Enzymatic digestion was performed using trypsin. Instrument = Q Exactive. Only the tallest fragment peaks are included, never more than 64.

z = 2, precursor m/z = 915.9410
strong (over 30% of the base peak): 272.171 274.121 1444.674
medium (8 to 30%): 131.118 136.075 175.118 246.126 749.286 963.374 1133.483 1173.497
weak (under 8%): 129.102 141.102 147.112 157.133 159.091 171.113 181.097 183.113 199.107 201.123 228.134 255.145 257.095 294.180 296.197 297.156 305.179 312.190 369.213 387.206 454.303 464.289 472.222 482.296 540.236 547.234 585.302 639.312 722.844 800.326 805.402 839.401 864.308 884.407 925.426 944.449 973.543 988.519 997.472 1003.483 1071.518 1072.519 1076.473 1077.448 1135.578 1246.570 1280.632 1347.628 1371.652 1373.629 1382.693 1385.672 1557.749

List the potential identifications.
- LC(+57.02)IPTIGIVDSDC(+57.02)DPR (0.99)

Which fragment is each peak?
* 171.113 = internal-IG
* 175.118 = y1
* 181.097 = internal-PT-H2O
* 199.107 = internal-PT
* 246.126 = a2
* 255.145 = y2-NH3
* 272.171 = y2
* 274.121 = b2
* 294.180 = internal-IPT-H2O
* 312.190 = internal-IPT
* 369.213 = internal-PTIG
* 387.206 = b3
* 472.222 = internal-C(+57.02)IPT
* 482.296 = internal-PTIGI
* 547.234 = y4
* 585.302 = b5
* 722.844 = y13^2
* 749.286 = y6
* 864.308 = y7
* 963.374 = y8
* 1076.473 = y9
* 1133.483 = y10
* 1246.570 = y11
* 1347.628 = y12
* 1444.674 = b13
* 1557.749 = y14
Looks chimeric with: DIPAQNEVQYTISNVEHNADTVSAK (3+, m/z 915.11): y1 147.112, y3 305.179, b6 639.312, y8 805.402, y13 1371.652